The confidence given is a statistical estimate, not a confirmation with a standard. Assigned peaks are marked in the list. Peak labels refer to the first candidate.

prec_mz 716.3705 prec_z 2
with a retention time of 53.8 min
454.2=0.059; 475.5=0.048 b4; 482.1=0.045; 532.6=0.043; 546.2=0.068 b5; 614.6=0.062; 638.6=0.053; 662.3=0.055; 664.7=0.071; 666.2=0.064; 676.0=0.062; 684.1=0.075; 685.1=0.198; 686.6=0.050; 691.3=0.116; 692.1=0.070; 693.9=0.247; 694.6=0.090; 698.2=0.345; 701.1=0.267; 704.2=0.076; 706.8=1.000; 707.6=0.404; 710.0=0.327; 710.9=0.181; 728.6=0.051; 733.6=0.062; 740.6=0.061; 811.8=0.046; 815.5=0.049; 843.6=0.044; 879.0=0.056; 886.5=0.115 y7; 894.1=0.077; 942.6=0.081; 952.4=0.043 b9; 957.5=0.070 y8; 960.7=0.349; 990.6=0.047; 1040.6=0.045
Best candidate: LM(ox)TLAGVYSFWK
Confidence: highly likely
PTMs: oxidation on M2; Molecular formula: C69H102N14O17S; Calculated mass: 1430.7268 Da; Precursor mass error: -0.3 ppm; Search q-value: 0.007; Order not shown by the fragments: L1-L4, G6-S9, F10-K12

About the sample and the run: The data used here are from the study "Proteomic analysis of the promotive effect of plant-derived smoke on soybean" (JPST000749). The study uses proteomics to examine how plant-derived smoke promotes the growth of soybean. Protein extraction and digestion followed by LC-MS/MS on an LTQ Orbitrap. Enzymatic digestion was performed using trypsin. The spectra were recorded on LTQ Orbitrap. Expect fragment mass errors of up to 0.5 m/z.